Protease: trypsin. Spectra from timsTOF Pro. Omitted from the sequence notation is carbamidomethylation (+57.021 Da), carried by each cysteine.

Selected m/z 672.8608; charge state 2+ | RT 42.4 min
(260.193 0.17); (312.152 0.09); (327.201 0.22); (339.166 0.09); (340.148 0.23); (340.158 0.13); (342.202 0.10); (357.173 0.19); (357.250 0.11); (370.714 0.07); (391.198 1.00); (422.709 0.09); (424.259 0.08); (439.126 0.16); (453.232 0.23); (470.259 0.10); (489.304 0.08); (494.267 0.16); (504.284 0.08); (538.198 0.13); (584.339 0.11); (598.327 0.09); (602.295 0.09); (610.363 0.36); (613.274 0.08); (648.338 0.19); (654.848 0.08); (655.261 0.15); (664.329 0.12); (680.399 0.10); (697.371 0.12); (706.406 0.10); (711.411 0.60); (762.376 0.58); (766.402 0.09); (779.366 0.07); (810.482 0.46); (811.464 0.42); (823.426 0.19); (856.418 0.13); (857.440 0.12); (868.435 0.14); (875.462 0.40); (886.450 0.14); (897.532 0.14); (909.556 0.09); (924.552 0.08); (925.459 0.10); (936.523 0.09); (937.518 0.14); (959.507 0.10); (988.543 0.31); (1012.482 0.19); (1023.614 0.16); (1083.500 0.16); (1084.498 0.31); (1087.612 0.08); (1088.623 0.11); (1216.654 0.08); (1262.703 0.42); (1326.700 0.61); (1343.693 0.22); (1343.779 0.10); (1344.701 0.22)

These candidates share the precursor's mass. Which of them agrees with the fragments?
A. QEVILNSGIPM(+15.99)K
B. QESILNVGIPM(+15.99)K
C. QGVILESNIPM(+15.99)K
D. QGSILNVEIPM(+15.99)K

Selected: A, QEVILNSGIPM(+15.99)K. Counting the matched b and y ions gives 10 for A, 4 for B, 3 for C and 4 for D.

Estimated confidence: almost certain
Peaks accounted for: 327.201 [y3-CH4SO], 339.166 [b3-H2O], 340.148 [b3-NH3], 342.202 [EVI internal], 357.173 [b3], 391.198 [y3], 453.232 [b4-NH3], 470.259 [b4], 504.284 [y4], 584.339 [y6-CH4SO], 648.338 [y6], 762.376 [y7], 766.402 [b7-H2O], 811.464 [y8-CH4SO], 823.426 [b8-H2O], 857.440 [y8-H2O], 875.462 [y8], 924.552 [y9-CH4SO], 988.543 [y9], 1023.614 [y10-CH4SO], 1087.612 [y10], 1088.623 [y10 iso1], 1216.654 [y11]